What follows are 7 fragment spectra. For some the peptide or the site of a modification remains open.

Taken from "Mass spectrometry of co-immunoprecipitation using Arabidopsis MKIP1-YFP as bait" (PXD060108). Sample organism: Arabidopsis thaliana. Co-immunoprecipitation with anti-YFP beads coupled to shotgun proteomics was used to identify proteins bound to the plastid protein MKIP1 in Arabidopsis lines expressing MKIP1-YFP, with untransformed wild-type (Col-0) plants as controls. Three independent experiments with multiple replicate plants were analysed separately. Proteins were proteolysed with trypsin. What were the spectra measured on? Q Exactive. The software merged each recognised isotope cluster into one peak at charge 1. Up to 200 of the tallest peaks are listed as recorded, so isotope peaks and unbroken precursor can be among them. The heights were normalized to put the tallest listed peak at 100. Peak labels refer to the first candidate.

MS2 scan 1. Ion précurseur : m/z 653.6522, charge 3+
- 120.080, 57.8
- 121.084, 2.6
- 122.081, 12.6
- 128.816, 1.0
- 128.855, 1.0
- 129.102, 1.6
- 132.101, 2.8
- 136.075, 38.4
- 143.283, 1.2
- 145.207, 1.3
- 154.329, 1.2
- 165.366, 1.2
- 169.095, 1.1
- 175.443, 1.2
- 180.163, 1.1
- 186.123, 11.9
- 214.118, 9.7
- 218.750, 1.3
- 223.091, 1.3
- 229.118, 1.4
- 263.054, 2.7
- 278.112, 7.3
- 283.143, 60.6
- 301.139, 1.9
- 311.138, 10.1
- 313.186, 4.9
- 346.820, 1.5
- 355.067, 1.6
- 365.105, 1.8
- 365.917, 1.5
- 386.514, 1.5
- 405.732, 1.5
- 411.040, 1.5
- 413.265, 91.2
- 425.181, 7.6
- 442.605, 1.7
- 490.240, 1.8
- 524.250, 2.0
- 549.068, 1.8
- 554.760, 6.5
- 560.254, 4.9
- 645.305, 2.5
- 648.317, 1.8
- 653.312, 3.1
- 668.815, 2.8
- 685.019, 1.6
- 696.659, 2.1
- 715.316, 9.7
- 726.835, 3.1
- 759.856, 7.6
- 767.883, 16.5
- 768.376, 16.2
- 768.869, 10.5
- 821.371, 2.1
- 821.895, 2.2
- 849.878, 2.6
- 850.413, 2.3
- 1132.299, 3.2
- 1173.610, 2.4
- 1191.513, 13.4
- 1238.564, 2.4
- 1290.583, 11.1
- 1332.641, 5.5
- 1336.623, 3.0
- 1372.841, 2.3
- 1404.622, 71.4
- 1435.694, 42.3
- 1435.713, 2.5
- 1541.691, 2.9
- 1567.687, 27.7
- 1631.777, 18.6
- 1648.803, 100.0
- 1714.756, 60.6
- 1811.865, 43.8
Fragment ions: no ion series assigned
Match: no reliable match
Neutral mass: 1957.935 Da

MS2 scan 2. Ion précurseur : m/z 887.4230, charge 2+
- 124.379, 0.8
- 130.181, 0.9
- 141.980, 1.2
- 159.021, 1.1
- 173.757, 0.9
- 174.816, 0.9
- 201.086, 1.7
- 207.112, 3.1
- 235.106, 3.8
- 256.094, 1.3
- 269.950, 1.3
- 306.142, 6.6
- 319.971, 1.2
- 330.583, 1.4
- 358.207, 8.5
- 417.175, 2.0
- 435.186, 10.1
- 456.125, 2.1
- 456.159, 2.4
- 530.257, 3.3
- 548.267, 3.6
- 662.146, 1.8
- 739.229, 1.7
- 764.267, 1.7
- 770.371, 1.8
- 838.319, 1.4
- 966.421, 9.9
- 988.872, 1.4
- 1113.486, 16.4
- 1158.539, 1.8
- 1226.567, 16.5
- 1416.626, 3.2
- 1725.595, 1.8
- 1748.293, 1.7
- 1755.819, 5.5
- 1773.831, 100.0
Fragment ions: 201.086 -> internal AE; 207.112 -> a2; 235.106 -> b2; 306.142 -> b3; 358.207 -> y4; 417.175 -> b4-H2O; 435.186 -> b4; 530.257 -> b5-H2O; 548.267 -> b5; 770.371 -> y16++; 966.421 -> y11; 1113.486 -> y12; 1158.539 -> b11; 1226.567 -> y13; 1416.626 -> b14; 1773.831 -> prec
Match: SFAEILFGGVDNGSPGGK and a sodium ion in place of a proton (+21.982 Da), position not fixed by the fragments [uncertain, 40%]
Neutral mass: 1772.831 Da

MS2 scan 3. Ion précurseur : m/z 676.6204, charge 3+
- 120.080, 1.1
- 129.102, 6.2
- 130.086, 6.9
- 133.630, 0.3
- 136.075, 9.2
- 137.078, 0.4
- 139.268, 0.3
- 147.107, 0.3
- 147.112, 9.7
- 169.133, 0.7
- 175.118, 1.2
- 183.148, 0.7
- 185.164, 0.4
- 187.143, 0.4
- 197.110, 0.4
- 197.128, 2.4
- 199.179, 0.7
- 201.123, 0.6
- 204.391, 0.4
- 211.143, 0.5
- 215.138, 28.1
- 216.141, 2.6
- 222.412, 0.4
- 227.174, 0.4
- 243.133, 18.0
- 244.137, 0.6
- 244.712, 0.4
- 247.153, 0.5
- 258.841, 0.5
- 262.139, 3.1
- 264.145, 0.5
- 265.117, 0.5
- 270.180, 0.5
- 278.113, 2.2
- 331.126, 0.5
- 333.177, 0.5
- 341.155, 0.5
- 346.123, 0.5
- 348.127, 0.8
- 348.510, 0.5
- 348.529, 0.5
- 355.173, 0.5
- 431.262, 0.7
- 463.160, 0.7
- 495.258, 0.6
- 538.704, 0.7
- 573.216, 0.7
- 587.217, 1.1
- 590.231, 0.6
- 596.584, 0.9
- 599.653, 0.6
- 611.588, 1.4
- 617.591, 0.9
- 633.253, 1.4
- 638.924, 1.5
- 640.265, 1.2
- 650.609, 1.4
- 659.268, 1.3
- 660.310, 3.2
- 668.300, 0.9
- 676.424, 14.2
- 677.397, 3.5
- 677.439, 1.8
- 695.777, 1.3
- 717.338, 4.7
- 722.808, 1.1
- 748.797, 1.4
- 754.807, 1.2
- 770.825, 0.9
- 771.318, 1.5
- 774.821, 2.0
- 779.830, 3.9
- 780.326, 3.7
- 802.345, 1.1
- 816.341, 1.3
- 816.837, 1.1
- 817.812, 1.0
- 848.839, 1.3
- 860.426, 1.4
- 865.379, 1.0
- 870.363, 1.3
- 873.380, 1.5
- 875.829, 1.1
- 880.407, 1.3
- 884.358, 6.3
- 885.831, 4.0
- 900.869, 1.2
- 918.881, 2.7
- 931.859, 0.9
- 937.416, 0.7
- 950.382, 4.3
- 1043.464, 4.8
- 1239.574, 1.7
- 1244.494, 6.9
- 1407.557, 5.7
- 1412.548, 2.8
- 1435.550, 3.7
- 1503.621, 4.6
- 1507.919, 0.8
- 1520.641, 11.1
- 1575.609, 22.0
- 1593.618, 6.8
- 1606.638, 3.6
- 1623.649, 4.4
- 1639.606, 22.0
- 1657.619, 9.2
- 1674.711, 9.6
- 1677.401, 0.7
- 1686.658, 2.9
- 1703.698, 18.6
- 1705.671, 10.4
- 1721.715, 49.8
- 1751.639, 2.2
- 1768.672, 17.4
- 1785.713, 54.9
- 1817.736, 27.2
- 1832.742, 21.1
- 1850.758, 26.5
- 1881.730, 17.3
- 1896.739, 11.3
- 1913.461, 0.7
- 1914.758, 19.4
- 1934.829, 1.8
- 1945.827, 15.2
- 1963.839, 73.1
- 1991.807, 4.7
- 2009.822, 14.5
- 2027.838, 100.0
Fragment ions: no ion series assigned
Match: no peptide assigned
Neutral mass: 2026.839 Da

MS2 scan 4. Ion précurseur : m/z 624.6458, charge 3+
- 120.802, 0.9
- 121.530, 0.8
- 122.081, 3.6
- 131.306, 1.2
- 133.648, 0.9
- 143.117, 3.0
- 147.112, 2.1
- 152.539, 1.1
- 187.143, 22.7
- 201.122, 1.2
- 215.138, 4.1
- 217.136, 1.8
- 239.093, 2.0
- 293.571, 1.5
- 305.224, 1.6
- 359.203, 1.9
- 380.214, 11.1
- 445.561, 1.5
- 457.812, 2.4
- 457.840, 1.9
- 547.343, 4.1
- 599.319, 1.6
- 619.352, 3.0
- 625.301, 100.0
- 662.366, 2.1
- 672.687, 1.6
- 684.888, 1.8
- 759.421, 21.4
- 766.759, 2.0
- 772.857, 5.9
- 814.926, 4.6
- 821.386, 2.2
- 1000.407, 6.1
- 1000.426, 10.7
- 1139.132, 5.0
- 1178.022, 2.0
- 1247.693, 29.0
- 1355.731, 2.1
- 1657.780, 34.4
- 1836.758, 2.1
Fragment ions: 147.112 -> y1; 187.143 -> a2; 201.122 -> internal LS; 215.138 -> b2; 380.214 -> y7++; 547.343 -> y5; 662.366 -> y6; 759.421 -> y7; 772.857 -> y14++; 1000.426 -> b9; 1657.780 -> y15
Match: TILSSETMDIPDSVTIK with a sodium ion in place of a proton (+21.982 Da); the site is not settled [uncertain, 40%]
Neutral mass: 1870.916 Da

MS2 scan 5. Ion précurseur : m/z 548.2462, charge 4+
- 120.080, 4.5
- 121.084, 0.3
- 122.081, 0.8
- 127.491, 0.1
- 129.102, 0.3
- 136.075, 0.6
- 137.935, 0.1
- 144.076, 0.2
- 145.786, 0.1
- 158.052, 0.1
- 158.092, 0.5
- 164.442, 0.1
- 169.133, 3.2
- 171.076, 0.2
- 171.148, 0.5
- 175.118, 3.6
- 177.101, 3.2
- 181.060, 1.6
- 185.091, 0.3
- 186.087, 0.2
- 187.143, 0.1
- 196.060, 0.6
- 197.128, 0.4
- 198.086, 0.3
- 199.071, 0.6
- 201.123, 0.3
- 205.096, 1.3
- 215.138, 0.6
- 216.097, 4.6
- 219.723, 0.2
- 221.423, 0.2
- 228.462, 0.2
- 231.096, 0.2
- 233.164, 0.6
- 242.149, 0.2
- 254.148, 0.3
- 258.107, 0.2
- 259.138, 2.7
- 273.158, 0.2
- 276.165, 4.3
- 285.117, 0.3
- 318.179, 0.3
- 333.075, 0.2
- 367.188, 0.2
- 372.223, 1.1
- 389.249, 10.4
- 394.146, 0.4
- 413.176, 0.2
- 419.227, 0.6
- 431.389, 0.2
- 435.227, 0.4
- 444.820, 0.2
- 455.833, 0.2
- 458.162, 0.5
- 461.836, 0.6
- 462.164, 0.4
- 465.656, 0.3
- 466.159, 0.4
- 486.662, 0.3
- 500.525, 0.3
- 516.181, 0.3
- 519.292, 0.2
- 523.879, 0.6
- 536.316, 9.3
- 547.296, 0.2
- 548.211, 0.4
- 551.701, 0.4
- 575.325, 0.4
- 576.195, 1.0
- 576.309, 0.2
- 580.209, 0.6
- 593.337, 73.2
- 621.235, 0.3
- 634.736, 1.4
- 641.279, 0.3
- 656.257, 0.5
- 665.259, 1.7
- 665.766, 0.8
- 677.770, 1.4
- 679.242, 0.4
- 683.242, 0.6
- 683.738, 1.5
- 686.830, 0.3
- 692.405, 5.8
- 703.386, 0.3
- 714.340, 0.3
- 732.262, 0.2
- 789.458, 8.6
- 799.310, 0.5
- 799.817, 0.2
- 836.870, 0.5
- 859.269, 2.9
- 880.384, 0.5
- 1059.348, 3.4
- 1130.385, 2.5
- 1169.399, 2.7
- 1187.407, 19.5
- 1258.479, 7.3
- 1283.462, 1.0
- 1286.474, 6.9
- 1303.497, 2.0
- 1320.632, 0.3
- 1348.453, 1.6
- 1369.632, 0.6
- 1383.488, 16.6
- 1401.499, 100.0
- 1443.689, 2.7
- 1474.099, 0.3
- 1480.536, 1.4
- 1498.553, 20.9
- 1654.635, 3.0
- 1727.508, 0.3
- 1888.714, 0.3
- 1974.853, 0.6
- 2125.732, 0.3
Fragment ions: 120.080 -> imm F; 121.084 -> imm F isotope; 158.092 -> y1-NH3; 169.133 -> internal PV-CO; 175.118 -> y1; 177.101 -> internal GF-CO; 187.143 -> internal LT-CO; 197.128 -> internal PV; 198.086 -> b2-H2O; 199.071 -> b2-NH3; 205.096 -> internal GF; 215.138 -> internal LT; 216.097 -> b2; 254.148 -> internal PVG; 258.107 -> internal EAG; 259.138 -> y2-NH3; 276.165 -> y2; 285.117 -> b3-H2O; 318.179 -> internal GFL; 372.223 -> y3-NH3; 389.249 -> y3; 413.176 -> b4-H2O; 419.227 -> internal GFLT; 519.292 -> y4-NH3; 536.316 -> y4; 575.325 -> y5-H2O; 576.309 -> y5-NH3; 593.337 -> y5; 692.405 -> y6; 789.458 -> y7; 836.870 -> y16++; 859.269 -> b8; 880.384 -> y17++; 1059.348 -> b10; 1130.385 -> b11; 1169.399 -> b12-H2O; 1187.407 -> b12; 1258.479 -> a13; 1286.474 -> b13; 1383.488 -> b14-H2O; 1401.499 -> b14; 1480.536 -> b15-H2O; 1498.553 -> b15; 1654.635 -> b17; 1974.853 -> y19
Match: SQSQSTSDAEAGVDPVGFLTR and a calcium ion in place of two protons (+37.947 Da), position not fixed by the fragments [probable, 90%]
Neutral mass: 2188.956 Da

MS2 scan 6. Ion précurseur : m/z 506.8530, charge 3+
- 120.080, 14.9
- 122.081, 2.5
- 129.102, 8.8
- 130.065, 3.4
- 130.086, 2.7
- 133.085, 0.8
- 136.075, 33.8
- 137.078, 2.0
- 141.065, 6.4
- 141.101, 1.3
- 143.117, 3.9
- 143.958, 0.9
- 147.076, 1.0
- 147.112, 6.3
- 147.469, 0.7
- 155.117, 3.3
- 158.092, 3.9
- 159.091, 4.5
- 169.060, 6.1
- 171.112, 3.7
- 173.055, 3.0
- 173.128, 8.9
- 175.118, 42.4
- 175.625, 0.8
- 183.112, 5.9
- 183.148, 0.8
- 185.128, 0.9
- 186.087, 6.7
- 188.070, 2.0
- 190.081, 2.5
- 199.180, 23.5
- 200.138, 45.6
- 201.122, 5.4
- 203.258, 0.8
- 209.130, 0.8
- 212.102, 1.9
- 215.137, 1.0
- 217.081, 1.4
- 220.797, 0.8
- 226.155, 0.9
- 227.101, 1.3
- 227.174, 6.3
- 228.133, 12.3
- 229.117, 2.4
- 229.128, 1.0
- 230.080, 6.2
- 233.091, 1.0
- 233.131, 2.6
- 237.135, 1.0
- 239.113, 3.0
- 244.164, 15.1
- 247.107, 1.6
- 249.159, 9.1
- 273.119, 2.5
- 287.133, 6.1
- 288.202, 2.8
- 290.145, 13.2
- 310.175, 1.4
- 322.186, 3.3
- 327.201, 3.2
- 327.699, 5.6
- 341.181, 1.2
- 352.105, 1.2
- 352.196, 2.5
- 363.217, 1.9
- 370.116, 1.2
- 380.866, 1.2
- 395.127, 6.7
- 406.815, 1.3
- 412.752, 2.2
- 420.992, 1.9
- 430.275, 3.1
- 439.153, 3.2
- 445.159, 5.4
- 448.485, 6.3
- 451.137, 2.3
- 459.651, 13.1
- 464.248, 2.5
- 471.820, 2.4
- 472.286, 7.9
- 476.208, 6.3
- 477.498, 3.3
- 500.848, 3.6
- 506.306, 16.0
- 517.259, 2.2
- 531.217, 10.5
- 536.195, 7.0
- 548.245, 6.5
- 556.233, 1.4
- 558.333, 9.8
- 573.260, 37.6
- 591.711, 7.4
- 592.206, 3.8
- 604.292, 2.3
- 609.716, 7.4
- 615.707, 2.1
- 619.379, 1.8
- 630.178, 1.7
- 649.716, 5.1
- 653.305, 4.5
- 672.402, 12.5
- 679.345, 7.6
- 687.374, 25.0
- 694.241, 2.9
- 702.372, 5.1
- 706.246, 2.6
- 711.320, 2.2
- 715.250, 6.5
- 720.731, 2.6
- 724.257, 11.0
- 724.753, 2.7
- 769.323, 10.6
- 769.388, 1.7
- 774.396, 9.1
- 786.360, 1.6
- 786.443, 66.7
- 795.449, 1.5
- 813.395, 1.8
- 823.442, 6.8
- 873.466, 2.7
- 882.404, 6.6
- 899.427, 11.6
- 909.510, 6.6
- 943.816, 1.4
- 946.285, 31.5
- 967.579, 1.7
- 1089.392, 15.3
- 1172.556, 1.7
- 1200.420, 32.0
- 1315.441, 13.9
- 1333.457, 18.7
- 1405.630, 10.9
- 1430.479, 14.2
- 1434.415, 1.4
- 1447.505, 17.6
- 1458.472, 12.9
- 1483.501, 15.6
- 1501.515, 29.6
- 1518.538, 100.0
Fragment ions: 136.075 -> imm Y; 137.078 -> imm Y isotope; 158.092 -> a2; 159.091 -> imm W; 169.060 -> b2-NH3; 175.118 -> y1; 186.087 -> b2; 273.119 -> a3; 287.133 -> y5++; 290.145 -> y2; 406.815 -> y9+++; 445.159 -> y10+++; 476.208 -> y4; 500.848 -> prec-H2O+++; 536.195 -> y8-H2O++; 556.233 -> y5-NH3; 573.260 -> y5; 609.716 -> y9++; 715.250 -> y11-H2O++; 724.257 -> y11++; 724.753 -> y11++ isotope; 946.285 -> b7; 1089.392 -> y8; 1200.420 -> y9-H2O; 1315.441 -> y10-H2O; 1333.457 -> y10; 1430.479 -> y11-NH3; 1447.505 -> y11; 1518.538 -> prec
Match: ANDEYWEPGEDR + a calcium ion in place of two protons (+37.947 Da) (site open) [probable, 90%]
Neutral mass: 1517.537 Da

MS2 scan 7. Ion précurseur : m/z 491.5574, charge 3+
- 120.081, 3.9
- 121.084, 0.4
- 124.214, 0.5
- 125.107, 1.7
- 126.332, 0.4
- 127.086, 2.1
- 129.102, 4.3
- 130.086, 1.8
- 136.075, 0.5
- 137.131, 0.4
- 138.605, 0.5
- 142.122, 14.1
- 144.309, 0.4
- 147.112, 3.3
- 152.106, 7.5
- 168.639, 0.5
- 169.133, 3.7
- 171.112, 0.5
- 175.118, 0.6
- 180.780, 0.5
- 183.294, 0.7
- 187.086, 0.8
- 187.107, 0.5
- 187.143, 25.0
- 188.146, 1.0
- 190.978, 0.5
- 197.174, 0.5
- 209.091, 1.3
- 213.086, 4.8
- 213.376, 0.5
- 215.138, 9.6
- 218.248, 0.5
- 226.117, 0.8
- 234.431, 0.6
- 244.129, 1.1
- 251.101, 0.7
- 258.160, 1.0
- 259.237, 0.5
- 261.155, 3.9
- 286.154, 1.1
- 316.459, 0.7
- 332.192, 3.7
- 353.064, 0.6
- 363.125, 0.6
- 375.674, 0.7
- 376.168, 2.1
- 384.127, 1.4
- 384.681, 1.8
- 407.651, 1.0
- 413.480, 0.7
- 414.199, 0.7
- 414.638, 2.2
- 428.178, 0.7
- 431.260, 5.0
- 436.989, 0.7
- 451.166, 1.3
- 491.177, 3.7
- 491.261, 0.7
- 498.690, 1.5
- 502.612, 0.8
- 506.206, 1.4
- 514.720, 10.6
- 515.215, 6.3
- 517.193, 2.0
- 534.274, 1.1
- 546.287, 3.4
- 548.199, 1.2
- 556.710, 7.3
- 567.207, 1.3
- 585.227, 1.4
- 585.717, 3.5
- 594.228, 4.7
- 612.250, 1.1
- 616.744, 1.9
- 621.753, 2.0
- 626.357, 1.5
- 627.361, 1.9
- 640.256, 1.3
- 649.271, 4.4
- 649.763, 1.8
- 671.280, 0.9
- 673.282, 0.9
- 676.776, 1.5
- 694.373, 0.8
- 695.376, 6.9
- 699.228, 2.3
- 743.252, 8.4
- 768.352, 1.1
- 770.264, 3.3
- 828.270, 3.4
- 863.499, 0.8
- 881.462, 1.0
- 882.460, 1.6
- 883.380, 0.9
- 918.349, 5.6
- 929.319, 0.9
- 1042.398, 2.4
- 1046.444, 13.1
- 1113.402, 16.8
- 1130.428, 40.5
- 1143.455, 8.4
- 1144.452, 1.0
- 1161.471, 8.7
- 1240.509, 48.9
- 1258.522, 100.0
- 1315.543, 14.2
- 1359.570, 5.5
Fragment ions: 129.102 -> y1-H2O; 130.086 -> y1-NH3; 136.075 -> imm Y; 147.112 -> y1; 171.112 -> internal VA; 187.143 -> a2; 188.146 -> a2 isotope; 213.086 -> internal PD; 215.138 -> b2; 244.129 -> y2-NH3; 261.155 -> y2; 332.192 -> y3; 431.260 -> y4; 514.720 -> y9-H2O++; 515.215 -> y9-NH3++; 546.287 -> y5; 671.280 -> y12-H2O++; 743.252 -> b6; 883.380 -> y8; 1042.398 -> b9; 1046.444 -> y9; 1143.455 -> y10-H2O; 1144.452 -> y10-H2O isotope; 1161.471 -> y10; 1240.509 -> y11-H2O; 1258.522 -> y11; 1359.570 -> y12
Match: LTPDYDALDVANK and a calcium ion in place of two protons (+37.947 Da), position not fixed by the fragments [probable, 90%]
Neutral mass: 1471.650 Da